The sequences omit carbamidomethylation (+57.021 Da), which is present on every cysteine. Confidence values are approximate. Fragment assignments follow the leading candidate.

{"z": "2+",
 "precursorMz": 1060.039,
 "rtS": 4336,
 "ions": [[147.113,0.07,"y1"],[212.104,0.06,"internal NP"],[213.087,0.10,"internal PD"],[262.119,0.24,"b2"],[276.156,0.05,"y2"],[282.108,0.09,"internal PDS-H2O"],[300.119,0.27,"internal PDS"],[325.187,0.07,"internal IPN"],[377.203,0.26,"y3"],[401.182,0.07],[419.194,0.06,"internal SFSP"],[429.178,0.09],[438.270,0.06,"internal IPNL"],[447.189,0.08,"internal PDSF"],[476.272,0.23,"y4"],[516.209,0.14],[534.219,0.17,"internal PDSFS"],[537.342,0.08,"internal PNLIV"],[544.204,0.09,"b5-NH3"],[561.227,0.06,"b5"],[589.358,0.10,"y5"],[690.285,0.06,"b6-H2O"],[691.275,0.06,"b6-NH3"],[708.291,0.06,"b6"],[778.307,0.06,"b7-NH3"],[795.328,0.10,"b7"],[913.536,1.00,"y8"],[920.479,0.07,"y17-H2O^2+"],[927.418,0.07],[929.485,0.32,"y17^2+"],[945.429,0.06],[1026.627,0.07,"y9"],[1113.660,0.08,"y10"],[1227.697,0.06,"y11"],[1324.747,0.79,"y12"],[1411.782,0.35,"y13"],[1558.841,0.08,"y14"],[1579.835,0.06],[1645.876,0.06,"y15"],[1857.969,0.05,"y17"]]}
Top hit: FNPDSFSPNSIPNLIVTEK, probability 0.99
PTMs: none; Intensity explained: 92%; Protein: Uncharacterized protein (PSYICH_LOCUS5165, A0A9P0CR19); Location: 168-186

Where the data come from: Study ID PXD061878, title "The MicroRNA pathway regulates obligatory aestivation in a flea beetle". The sample derives from Psylliodes chrysocephalus. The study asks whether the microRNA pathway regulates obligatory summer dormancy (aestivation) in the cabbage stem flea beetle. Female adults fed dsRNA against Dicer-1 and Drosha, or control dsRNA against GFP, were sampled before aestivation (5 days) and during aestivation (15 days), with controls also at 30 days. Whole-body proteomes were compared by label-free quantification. Conditions of this sample: material: whole body, adult females (pool of 4). Digestion: trypsin. Note that the data were acquired on Q Exactive with HCD fragmentation.